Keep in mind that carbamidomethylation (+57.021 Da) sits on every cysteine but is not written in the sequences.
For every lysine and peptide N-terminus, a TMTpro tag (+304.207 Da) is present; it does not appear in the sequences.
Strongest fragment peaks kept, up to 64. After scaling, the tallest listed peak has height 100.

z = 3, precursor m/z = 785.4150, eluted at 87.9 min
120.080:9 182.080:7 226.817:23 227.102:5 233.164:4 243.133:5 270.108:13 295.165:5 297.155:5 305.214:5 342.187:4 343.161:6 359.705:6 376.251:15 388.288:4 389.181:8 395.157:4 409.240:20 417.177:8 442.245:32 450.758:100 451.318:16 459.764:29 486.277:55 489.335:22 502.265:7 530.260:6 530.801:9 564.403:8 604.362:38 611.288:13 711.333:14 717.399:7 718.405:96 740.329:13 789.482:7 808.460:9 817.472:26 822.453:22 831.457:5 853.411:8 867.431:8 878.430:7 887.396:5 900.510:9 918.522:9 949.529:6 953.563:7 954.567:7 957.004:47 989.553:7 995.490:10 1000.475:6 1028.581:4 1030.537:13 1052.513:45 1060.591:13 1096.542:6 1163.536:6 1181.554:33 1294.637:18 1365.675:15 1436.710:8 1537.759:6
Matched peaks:
ion	m/z
y1	182.08
y2	295.17
y6	711.33
y7	867.43
y8	995.49
y9	1052.51
y10	1181.55
y11	1294.64
y12	1365.68
y13	1436.71
y14	1537.76
b1	376.25
b2	489.34
b3	604.36
b4	718.41
b5	817.47
b6	918.52
b7	989.55
b8	1060.59
b13 2+	822.45
b16 2+	957.00
b17 2+	1030.54
y10-H2O	1163.54
b6-H2O	900.51
a5	789.48
internal LE	243.13
internal PGD	270.11
internal GQR	342.19
internal LDN	343.16
internal PGDF	417.18
internal PGDFL	530.26
F immonium	120.08
intact tag	305.21
Peptide call: ALDNVTAALEGQRPGDFLY 0.99
Mods: only the fixed ones
Elemental formula: C99[13C]7H165N25[15N]2O33
Calculated monoisotopic mass: 2353.2239 Da
Precursor error: -0.3 ppm
Matched intensity: 56%
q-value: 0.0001
Protein match: Hxdroxypyruvate reductase (Bd3195, Q6MIG3)
Protein positions: 301-319
Protein's organism: Bdellovibrio bacteriovorus
Residues the ladder does not order: P14-D16

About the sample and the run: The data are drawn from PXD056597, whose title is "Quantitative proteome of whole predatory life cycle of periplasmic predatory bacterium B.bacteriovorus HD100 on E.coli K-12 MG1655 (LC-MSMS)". The sample originates from Bdellovibrio bacteriovorus HD100. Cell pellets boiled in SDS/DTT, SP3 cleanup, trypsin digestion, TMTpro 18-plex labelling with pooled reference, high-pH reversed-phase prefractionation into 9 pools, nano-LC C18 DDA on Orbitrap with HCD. The sample: strain: HD100 and K-12 MG1655; material: cell pellet; genotype: wild type; medium: Ca/HEPES buffer. For digestion, trypsin was used. Note that the instrument was Orbitrap Fusion Lumos.